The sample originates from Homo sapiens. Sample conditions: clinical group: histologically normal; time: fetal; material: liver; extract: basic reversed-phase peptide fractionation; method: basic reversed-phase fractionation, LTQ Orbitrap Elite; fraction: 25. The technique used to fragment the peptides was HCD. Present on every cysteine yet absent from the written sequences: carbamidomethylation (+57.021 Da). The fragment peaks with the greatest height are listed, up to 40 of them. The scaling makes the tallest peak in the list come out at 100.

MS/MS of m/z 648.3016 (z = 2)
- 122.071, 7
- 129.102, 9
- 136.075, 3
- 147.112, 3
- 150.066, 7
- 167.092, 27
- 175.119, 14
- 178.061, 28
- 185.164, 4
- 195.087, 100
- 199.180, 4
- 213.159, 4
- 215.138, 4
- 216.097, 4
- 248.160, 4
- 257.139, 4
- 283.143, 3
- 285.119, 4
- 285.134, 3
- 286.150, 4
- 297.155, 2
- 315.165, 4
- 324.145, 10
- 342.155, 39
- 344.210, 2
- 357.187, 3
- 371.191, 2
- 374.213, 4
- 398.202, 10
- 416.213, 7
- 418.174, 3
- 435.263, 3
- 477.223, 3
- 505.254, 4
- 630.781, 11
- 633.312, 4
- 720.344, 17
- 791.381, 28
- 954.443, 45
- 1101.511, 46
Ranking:
- GHFYASQMAQR (confidence 0.99)
Modified residues: none; Elemental formula: C56H82N18O16S; Calculated monoisotopic mass: 1294.5877 Da; Explained intensity: 74%; Backbone bonds with an ion: 8 of 10; From protein: Insulin-like growth factor 2 mRNA-binding protein 1 (IGF2BP1, Q9NZI8); Taxon: Homo sapiens; Measured neutral mass: 1294.589 Da
Fragment matches: y1 +R = 175.119, y3 +AQ = 374.213, y4 +M = 505.254, y5 +Q = 633.312, y6 +S = 720.344, y7 +A = 791.381, y8 +Y = 954.443, y9 +F = 1101.511, b2 +GH = 195.087, b3 +F = 342.155, y2-NH3 = 286.150, y3-NH3 = 357.187, b3-H2O = 324.145, a2 = 167.092, SQ internal = 216.097, HF-CO internal = 257.139, HF internal = 285.134, ASQM internal = 418.174, imm. Y = 136.075